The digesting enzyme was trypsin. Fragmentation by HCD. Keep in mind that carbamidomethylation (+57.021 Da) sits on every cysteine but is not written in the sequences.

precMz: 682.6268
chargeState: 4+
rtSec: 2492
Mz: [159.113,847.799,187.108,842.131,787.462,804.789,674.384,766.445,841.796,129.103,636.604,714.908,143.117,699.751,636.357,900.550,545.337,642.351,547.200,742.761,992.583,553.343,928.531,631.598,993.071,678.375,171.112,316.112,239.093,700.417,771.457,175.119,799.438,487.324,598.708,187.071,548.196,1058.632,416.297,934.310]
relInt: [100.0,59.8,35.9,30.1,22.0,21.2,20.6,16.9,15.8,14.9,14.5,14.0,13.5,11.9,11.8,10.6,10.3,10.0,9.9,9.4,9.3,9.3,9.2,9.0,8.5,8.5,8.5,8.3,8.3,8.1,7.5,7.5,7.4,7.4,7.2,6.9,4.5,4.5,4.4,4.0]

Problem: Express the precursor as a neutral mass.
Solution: 2726.478 Da = 4 × (m/z − 1.00728).

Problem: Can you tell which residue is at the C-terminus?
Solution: Arginine (R)

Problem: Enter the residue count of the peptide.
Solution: Number of residues: 24.

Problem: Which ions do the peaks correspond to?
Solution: y1 = 175.12, y3 = 416.30, y4 = 545.34, y5 = 674.38, y6 = 787.46, y7 = 900.55, y9 = 1058.63, y12^2 = 714.91, y13^2 = 771.46, y16^2 = 928.53, y17^2 = 992.58, y18^3 = 699.75, y19^3 = 742.76, y20^3 = 766.45, y21^3 = 804.79, y22^3 = 847.80, b2 = 187.11, y11-17^2 = 642.35, a2 = 159.11, prec-17^4 = 678.38, internal DA = 187.07, internal EDA = 316.11

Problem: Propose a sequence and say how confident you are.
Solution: SVEDAEIKTNVLKQNSALLEEKLR (prob. 99%)